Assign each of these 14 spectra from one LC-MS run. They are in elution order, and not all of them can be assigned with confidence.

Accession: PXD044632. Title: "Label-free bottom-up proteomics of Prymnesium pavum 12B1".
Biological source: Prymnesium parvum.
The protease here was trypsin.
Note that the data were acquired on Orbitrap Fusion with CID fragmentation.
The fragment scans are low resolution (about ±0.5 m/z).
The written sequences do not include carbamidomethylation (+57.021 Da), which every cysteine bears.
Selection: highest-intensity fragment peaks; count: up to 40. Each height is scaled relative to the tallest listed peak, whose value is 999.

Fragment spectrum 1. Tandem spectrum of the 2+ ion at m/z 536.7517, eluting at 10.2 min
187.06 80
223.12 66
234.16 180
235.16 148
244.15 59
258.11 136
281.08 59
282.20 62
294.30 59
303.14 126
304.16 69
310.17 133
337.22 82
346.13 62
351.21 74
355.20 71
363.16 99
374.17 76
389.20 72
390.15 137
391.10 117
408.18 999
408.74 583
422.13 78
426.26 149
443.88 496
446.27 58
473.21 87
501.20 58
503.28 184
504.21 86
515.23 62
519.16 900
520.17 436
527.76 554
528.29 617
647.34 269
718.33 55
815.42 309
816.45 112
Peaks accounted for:
  303.14 y2
  374.17 y3
  503.28 y4
  647.34 y6
  718.33 y7
  815.42 y8
  443.88 y9++
  501.20 y10++
  187.06 b2
  258.11 b3
  355.20 b4
  426.26 b5
  337.22 b4-H2O
  408.18 y8++ or b5-H2O
  527.76 precursor-H2O++
  816.45 y8 isotope
Leading candidate: ADAPAGSEAQR, 99%
Bond coverage: 8 of 10
Source protein: Mitochondrial import inner membrane translocase subunit Tim21 (AB1Y20_023676, A0AB34JEI2)
Location: 62-72
Protein's organism: Prymnesium parvum
Residues the ladder does not order: G6-S7, Q10-R11

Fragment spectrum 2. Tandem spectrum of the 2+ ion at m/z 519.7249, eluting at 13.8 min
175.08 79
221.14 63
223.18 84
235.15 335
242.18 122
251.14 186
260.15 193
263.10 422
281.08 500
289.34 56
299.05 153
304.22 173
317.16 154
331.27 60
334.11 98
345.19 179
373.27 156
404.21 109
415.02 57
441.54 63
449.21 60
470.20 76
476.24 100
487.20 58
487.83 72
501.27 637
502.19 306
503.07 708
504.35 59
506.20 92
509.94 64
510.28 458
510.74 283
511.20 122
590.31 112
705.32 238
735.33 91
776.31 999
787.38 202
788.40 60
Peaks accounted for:
  175.08 y1
  304.22 y2
  590.31 y5
  705.32 y6
  776.31 y7
  470.20 y8++
  263.10 b2
  334.11 b3
  449.21 b4
  506.20 b5
  735.33 b7
  317.16 b3-NH3
  235.15 a2
  510.28 precursor-H2O++
Leading candidate: VYADGNDER, 99%
Bond coverage: 7 of 8
Source protein: Uncharacterized protein (AB1Y20_001367, A0AB34K8G7)
Location: 57-65
Protein's organism: Prymnesium parvum
Residues the ladder does not order: N6-D7

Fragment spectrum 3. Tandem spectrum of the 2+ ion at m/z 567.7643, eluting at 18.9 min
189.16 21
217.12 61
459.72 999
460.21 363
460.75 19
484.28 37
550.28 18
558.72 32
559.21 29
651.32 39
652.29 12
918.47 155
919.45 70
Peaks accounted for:
  651.32 y6
  918.47 y9
  459.72 y9++
  217.12 b2
  484.28 b5
  189.16 a2
  558.72 precursor-H2O++
  652.29 y6 isotope
  919.45 y9 isotope
Leading candidate: SEPGLSNSSEK, 60%

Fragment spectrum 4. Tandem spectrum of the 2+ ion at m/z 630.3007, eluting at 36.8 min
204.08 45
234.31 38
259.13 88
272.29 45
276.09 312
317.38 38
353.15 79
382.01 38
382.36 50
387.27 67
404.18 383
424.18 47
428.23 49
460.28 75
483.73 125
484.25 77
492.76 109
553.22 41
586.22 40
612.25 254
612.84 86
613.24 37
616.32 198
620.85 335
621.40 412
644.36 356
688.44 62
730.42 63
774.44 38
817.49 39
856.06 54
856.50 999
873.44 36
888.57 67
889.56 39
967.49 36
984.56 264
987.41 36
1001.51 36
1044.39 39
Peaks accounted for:
  460.28 y4
  644.36 y6
  856.50 y8
  984.56 y9
  492.76 y9++
  276.09 b2
  404.18 b3
  616.32 b5
  967.49 y9-NH3
  483.73 y9-H2O++
  259.13 b2-NH3
  387.27 b3-NH3
  484.25 b4-NH3
  621.40 precursor-H2O++
Leading candidate: FQQPDPSPTSR, 90%
Bond coverage: 4 of 10
Source protein: Fimbrin (AB1Y20_003342, A0AB34JAL3)
Location: 402-412
Protein's organism: Prymnesium parvum
Residues the ladder does not order: F1-Q2, P4-D5, P6-S7, P8-R11

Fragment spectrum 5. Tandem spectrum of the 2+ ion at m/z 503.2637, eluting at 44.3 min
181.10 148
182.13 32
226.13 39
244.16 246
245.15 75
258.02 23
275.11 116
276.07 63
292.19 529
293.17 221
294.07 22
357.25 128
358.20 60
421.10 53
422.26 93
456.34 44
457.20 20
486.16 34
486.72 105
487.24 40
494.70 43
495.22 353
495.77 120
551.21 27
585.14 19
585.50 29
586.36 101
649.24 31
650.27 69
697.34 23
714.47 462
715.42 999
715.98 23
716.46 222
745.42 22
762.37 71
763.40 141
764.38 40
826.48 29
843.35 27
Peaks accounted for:
  244.16 y2
  357.25 y3
  456.34 y4
  585.50 y5
  714.47 y6
  292.19 b2
  421.10 b3
  649.24 b5
  762.37 b6
  226.13 y2-H2O
  697.34 y6-NH3
  275.11 b2-NH3
  745.42 b6-NH3
  495.22 precursor-NH3++
Leading candidate: YQEEVLPK, 99%
Bond coverage: 5 of 7
Source protein: Transketolase (AB1Y20_001619, A0AB34K965)
Location: 634-641
Protein's organism: Prymnesium parvum
Residues the ladder does not order: Y1-Q2, P7-K8

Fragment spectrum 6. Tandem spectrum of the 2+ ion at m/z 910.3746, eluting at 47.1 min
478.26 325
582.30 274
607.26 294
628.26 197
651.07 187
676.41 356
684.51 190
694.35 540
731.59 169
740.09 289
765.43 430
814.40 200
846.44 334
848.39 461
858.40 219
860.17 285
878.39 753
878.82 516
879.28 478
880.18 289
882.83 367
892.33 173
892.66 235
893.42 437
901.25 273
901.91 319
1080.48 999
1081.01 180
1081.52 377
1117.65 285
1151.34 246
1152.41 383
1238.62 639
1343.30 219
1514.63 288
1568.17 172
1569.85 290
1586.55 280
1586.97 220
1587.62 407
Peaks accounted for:
  478.26 y4
  607.26 y5
  694.35 y6
  765.43 y7
  1080.48 y10
  1238.62 y12
  684.51 y13++
  1514.63 y14
  582.30 b5
  740.09 b7
  1586.55 b15
  651.07 b6-H2O
  901.25 precursor-H2O++
Leading candidate: M(ox)SAM(ox)ESASNNASEMISK, 99%
Bond coverage: 9 of 16
Source protein: ATP synthase subunit gamma (AB1Y20_003117, A0AB34JB12)
Location: 232-248
Protein's organism: Prymnesium parvum
Residues the ladder does not order: M1-A3, S6-A7, S8-N10, M14-I15, S16-K17

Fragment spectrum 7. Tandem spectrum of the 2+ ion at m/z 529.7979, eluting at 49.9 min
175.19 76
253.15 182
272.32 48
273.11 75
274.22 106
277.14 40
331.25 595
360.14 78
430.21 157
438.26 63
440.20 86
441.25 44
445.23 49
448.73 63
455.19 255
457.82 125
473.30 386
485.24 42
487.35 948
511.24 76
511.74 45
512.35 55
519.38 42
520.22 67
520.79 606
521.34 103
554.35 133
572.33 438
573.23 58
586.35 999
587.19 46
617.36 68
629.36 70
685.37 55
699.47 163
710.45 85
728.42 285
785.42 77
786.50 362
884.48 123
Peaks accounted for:
  175.19 y1
  274.22 y2
  331.25 y3
  430.21 y4
  487.35 y5
  586.35 y6
  699.47 y7
  786.50 y8
  457.82 y9++
  273.11 b3
  360.14 b4
  473.30 b5
  572.33 b6
  629.36 b7
  728.42 b8
  785.42 b9
  884.48 b10
  455.19 b5-H2O
  554.35 b6-H2O
  710.45 b8-H2O
  445.23 a5
  520.79 precursor-H2O++
  573.23 b6 isotope
  587.19 y6 isotope
Leading candidate: SGQSLVGVGVR, 99%
Bond coverage: 9 of 10
Source protein: Chalcone isomerase domain-containing protein (AB1Y20_022350, A0AB34JJA0)
Location: 30-40
Protein's organism: Prymnesium parvum
Residues the ladder does not order: S1-G2

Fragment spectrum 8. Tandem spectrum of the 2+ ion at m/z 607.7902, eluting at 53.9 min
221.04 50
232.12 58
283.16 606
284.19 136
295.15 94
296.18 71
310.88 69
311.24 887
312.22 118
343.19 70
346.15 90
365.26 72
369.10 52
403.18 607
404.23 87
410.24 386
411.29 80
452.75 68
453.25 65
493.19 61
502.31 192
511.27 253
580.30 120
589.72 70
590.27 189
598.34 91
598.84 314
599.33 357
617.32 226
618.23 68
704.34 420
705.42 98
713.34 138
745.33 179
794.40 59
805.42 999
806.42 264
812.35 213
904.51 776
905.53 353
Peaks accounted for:
  232.12 y2
  346.15 y3
  403.18 y4
  502.31 y5
  617.32 y6
  704.34 y7
  805.42 y8
  904.51 y9
  452.75 y9++
  311.24 b2
  410.24 b3
  511.27 b4
  598.34 b5
  713.34 b6
  812.35 b7
  493.19 b4-H2O
  580.30 b5-H2O
  794.40 b7-H2O
  283.16 a2
  598.84 precursor-H2O++
  404.23 y4 isotope
  411.29 b3 isotope
  618.23 y6 isotope
  705.42 y7 isotope
  806.42 y8 isotope
  905.53 y9 isotope
Leading candidate: YFVTSDVGNGR, 99%
Bond coverage: 8 of 10
Source protein: FAD-binding domain-containing protein (AB1Y20_020222, A0AB34JWZ8)
Location: 291-301
Protein's organism: Prymnesium parvum
Residues the ladder does not order: Y1-F2, G10-R11

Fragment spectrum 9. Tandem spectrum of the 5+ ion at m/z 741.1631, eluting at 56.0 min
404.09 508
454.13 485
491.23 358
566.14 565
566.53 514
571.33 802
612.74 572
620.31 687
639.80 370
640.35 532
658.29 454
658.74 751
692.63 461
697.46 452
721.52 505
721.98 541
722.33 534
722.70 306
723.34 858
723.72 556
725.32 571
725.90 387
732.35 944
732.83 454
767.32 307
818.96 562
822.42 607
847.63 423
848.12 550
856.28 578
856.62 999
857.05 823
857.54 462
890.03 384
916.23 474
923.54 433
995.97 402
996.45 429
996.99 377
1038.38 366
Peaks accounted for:
  404.09 y4
  491.23 y5
  620.31 y6
  721.52 y7
  822.42 y8
  923.54 y9
  1038.38 y10
  996.45 y19++
  721.98 b13++
  856.62 b16++
Leading candidate: EERPVHKPTPAAEPATPANGTTPQWDTTTESSAVK, 90%
Bond coverage: 9 of 34
Source protein: GBF-interacting protein 1 N-terminal domain-containing protein (AB1Y20_016601, A0AB34IE86)
Location: 135-169
Protein's organism: Prymnesium parvum
Residues the ladder does not order: E1-E13, P14-T16, P17-W25, S32-K35

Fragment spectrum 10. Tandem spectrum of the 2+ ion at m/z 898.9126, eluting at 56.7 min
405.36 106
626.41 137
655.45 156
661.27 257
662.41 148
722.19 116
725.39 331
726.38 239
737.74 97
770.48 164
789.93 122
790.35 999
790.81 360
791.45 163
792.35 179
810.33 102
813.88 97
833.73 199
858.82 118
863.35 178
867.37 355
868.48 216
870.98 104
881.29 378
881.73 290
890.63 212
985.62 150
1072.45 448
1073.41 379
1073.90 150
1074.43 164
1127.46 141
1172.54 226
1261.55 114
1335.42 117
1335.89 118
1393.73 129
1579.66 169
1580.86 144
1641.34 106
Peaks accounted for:
  405.36 y4
  655.45 y6
  770.48 y7
  985.62 y10
  1072.45 y11
  790.35 y15++
  626.41 b5
  725.39 b6
  1073.41 y11 isotope
Leading candidate: AM(ox)PFYVSGSADLHGSNK, 99%
Bond coverage: 7 of 16
Source protein: Transketolase (AB1Y20_001619, A0AB34K965)
Location: 410-426
Protein's organism: Prymnesium parvum
Residues the ladder does not order: A1-M2, P3-Y5, G8-A10, L12-H13, G14-K17

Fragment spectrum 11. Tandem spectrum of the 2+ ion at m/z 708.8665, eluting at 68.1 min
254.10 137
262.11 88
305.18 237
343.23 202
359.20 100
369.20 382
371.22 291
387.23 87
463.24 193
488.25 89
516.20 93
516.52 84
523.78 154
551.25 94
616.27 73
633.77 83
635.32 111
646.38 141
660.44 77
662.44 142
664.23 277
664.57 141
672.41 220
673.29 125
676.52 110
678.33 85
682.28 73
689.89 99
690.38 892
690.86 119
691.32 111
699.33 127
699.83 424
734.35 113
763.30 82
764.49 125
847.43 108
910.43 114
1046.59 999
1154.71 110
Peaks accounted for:
  262.11 y2
  678.33 y6
  1046.59 y10
  523.78 y10++
  371.22 b4
  660.44 y6-H2O
  254.10 b3-H2O
  343.23 a4
  699.83 precursor-H2O++
Leading candidate: GTLVPAAELESSSR, 60%

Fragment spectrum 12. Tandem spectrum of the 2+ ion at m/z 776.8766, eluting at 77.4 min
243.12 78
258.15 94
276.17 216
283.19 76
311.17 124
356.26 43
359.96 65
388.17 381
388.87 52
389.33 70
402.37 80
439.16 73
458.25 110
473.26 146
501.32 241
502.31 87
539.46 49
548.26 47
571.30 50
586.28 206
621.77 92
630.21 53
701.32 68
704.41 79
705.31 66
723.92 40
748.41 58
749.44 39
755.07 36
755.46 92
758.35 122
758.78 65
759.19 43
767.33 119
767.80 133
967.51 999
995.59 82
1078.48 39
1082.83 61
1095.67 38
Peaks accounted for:
  402.37 y3
  473.26 y4
  755.46 y7
  967.51 y9
  1095.67 y10
  548.26 y10++
  621.77 y11++
  311.17 b2
  458.25 b3
  586.28 b4
  1078.48 y10-NH3
  283.19 a2
  767.80 precursor-H2O++
Leading candidate: FYFQPDGPQAVQR, 99%
Bond coverage: 6 of 12
Source protein: FAD-binding PCMH-type domain-containing protein (AB1Y20_008500, A0AB34ITA4)
Location: 56-68
Protein's organism: Prymnesium parvum
Residues the ladder does not order: F1-Y2, P5-D6, G7-Q9, V11-R13

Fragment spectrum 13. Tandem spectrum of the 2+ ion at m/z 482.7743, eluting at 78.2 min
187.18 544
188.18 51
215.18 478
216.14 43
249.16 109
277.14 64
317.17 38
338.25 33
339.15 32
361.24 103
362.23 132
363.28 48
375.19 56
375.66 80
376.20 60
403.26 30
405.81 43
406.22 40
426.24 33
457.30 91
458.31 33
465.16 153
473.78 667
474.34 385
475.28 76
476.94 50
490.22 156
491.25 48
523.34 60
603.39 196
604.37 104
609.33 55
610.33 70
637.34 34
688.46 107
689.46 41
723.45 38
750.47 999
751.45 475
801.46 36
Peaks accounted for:
  361.24 y3
  490.22 y4
  603.39 y5
  750.47 y6
  215.18 b2
  362.23 b3
  475.28 b4
  604.37 b5
  457.30 b4-H2O
  187.18 a2
  473.78 precursor-H2O++
  458.31 b4-H2O isotope
  491.25 y4 isotope
  751.45 y6 isotope
Leading candidate: TLFLESVR, 98%
Bond coverage: 4 of 7
Source protein: Trafficking protein particle complex subunit 13 N-terminal domain-containing protein (AB1Y20_018080, A0AB34JMI1)
Location: 204-211
Protein's organism: Prymnesium parvum
Residues the ladder does not order: T1-L2, S6-R8

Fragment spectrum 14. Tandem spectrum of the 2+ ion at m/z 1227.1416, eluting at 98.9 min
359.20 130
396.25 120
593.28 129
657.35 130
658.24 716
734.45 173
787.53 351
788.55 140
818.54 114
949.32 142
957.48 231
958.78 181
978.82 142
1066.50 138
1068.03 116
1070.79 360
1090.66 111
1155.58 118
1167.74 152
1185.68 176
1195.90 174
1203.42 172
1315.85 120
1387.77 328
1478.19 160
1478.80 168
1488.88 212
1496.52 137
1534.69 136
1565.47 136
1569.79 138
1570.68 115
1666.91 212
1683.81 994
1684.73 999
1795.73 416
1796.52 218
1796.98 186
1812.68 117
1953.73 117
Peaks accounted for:
  359.20 y3
  658.24 y6
  787.53 y7
  957.48 y9
  1070.79 y10
  1185.68 y11
  1387.77 y13
  1683.81 y16
  1066.50 b11
  1167.74 b12
  1666.91 b17
  1795.73 b18
  1569.79 y15-NH3
  1478.80 b15-H2O
  788.55 y7 isotope
  1570.68 y15-NH3 isotope
  1684.73 y16 isotope
Leading candidate: LLISSGAQPQATTDLGLEPSDLAR, 90%
Bond coverage: 9 of 23
Source protein: Uncharacterized protein (AB1Y20_005003, A0AB34J4Z0)
Location: 333-356
Protein's organism: Prymnesium parvum
Residues the ladder does not order: L1-Q8, P9-A11, G16-L17, P19-D21, L22-R24